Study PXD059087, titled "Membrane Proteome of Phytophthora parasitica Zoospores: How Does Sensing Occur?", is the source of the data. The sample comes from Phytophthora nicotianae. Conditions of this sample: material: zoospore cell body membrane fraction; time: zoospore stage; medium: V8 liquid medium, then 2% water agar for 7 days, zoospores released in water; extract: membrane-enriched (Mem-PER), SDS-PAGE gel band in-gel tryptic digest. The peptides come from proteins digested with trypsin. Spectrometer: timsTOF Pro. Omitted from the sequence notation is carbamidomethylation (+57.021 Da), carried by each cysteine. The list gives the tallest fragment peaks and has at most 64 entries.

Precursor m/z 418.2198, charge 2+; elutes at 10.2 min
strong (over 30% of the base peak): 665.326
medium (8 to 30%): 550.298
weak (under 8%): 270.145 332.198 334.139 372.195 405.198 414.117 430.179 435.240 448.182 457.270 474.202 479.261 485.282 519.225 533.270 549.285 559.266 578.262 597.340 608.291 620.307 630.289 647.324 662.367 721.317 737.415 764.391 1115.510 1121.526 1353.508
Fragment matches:
  479.261 y4
  550.298 y5
  665.326 y6
  764.391 y7
  533.270 y5-17
  334.139 internal DAF
  448.182 internal DAFN
Ranked matches:
1. AVDAFNAK (confidence 0.99)
Molecular formula: C37H58N10O12; Bond coverage: 4 of 7; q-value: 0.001; Order taken from the database: F5-K8